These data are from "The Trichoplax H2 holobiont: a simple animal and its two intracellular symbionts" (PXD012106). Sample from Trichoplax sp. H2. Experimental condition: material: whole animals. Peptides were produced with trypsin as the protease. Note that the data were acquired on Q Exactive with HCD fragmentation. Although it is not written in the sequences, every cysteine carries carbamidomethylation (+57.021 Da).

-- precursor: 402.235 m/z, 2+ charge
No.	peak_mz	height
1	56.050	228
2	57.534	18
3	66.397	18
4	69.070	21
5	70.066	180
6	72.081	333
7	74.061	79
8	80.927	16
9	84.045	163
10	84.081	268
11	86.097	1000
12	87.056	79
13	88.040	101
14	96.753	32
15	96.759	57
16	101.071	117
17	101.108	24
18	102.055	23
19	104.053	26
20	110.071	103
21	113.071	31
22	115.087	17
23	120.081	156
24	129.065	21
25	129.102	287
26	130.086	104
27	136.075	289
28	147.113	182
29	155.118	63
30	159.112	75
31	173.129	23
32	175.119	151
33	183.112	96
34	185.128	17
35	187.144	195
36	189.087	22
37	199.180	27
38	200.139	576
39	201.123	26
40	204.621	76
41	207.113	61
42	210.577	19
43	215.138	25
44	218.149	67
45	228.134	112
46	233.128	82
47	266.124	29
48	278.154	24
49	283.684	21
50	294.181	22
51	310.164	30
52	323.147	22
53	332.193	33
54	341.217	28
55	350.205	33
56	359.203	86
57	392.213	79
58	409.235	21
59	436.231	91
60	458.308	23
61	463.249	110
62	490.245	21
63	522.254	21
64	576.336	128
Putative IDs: {"NLLASSAK": "strong, 95%"}
Mods: none
Elemental formula: C34H62N10O12
Explained intensity: 47%
Bonds covered: 5 of 7
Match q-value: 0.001
Precursor neutral mass: 802.455 Da
Fragment assignments: 147.113 -> y1 +K, 218.149 -> y2 +A, 392.213 -> y4 +SS, 463.249 -> y5 +A, 576.336 -> y6 +L, 228.134 -> b2 +NL, 341.217 -> b3 +L, 129.102 -> y1-H2O, 130.086 -> y1-NH3, 201.123 -> y2-NH3, 87.056 -> a1, 200.139 -> a2, 84.081 -> imm. K-NH3, 86.097 -> imm. L/I, 101.108 -> imm. K